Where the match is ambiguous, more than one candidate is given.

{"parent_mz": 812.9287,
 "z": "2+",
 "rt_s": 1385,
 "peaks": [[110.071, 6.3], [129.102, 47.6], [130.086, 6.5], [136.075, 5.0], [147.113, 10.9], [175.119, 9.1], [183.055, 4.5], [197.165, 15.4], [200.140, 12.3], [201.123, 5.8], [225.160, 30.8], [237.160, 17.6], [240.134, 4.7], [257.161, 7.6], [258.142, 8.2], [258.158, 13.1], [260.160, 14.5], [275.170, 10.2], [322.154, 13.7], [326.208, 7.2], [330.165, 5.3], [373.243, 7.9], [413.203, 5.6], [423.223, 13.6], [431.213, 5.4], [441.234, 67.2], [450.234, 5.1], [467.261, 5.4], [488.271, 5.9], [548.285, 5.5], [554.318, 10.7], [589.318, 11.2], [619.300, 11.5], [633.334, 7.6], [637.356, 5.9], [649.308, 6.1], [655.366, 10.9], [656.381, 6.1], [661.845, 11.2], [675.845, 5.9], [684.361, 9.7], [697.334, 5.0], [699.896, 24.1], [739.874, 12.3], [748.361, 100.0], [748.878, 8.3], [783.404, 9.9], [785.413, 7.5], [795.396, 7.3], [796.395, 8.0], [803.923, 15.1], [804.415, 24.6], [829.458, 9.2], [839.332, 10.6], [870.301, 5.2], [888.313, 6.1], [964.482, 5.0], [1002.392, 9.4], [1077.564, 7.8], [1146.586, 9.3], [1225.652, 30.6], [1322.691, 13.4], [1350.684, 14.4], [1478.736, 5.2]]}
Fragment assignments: 129.102 y1-H2O | 130.086 y1-NH3 | 147.113 y1 | 257.161 y2-H2O | 258.142 y2-NH3 | 275.170 y2 | 548.285 y4 | 619.300 b11++ | 656.381 y11++ | 675.845 b12++ | 699.896 y12++ | 739.874 b13++ | 796.395 b7 | 803.923 p-H2O++ | 804.415 p-NH3++ | 829.458 y7 | 964.482 b9 | 1077.564 b10 | 1322.691 a12 | 1350.684 b12 | 1478.736 b13
Leading candidate: (-17.03)-QDSPTKRPALC(+57.02)IQK, probability 0.99
Explained intensity: 31%
Bond coverage: 8 of 13
Protein's organism: Homo sapiens
Neutral mass: 1623.843 Da
Stretches of unproven order: Q1-D2, P4-R7, P8-A9

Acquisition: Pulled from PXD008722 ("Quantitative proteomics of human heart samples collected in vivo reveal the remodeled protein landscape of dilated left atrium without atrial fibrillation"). This one is from Homo sapiens. Digestion enzyme: trypsin. Fragmentation was carried out by HCD, with Q Exactive as the instrument.